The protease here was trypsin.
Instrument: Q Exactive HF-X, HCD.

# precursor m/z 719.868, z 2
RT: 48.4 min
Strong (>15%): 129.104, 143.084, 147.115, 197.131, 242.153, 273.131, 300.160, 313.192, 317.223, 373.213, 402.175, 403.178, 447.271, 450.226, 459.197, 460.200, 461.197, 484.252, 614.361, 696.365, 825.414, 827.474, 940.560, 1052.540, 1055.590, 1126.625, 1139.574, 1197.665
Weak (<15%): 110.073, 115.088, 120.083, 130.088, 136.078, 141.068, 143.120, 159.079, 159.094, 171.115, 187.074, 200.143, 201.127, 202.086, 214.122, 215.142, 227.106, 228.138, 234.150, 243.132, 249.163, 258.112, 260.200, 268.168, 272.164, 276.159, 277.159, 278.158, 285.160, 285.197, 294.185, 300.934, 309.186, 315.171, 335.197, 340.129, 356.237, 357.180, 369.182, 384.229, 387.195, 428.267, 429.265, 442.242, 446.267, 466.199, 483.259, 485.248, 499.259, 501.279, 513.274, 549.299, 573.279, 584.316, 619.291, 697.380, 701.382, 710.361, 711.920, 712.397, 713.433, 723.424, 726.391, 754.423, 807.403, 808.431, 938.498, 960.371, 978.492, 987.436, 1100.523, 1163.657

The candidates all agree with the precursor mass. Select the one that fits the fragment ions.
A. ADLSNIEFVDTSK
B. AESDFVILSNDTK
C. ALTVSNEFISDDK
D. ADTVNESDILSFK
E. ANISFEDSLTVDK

Candidate A, ADLSNIEFVDTSK.

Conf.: 0.99
Fragment annotation:
m/z 147.115: y1
m/z 234.150: y2
m/z 335.197: y3
m/z 450.226: y4
m/z 549.299: y5
m/z 696.365: y6
m/z 825.414: y7
m/z 938.498: y8
m/z 1052.540: y9
m/z 1139.574: y10
m/z 187.074: b2
m/z 300.160: b3
m/z 387.195: b4
m/z 129.104: y1-H2O
m/z 130.088: y1-NH3
m/z 807.403: y7-H2O
m/z 369.182: b4-H2O
m/z 159.079: a2
m/z 272.164: a3
m/z 120.083: immonium F